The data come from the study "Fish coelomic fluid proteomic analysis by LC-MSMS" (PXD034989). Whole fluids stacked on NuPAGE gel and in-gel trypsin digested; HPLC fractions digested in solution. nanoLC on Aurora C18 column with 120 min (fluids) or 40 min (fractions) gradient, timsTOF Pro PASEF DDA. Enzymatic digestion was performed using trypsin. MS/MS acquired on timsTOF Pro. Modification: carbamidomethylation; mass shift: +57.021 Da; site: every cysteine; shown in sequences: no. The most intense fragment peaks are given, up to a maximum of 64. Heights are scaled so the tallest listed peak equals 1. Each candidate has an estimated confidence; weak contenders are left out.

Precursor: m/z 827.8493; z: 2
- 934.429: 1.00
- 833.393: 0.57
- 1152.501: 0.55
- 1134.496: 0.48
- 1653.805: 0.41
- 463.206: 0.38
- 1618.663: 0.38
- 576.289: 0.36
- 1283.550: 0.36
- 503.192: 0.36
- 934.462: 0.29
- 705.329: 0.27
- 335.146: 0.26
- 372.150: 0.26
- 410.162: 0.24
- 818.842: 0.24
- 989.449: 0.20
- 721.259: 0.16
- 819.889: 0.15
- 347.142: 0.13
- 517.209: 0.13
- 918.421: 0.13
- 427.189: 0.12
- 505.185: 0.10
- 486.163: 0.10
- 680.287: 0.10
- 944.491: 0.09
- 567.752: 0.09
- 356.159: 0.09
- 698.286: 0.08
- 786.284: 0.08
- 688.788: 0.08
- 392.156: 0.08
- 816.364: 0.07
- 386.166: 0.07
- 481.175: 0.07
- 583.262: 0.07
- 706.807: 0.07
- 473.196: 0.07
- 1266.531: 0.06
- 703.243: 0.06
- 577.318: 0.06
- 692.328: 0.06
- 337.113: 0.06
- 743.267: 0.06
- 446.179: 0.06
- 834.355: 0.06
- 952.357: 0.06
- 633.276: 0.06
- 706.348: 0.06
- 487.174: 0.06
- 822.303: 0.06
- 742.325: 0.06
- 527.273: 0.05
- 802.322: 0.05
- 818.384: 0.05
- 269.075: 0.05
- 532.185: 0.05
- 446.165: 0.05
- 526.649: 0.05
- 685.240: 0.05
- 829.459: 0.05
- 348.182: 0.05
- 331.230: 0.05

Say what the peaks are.
335.146 (y2); 463.206 (y3); 576.289 (y4); 705.329 (y5); 833.393 (y6); 934.429 (y7); 721.259 (b6); 822.303 (b7); 446.179 (y3-17); 816.364 (y6-17); 703.243 (b6-18); 818.842 (p-18^2)

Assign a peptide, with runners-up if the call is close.
1. GDSQM[Oxidation]WTQEIQCR (prob. 99%)

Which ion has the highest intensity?
Peak m/z 934.429 -> y7: the last 7 residues (TQEIQCR), charge 1+.

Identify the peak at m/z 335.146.
The identity of the m/z 335.146 peak is y2: the last 2 residues (CR), charge 1+.

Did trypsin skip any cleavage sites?
None were missed.

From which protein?
SRCR domain-containing protein (A0A8C2GJY7, Cyprinus carpio), residues 36 to 48.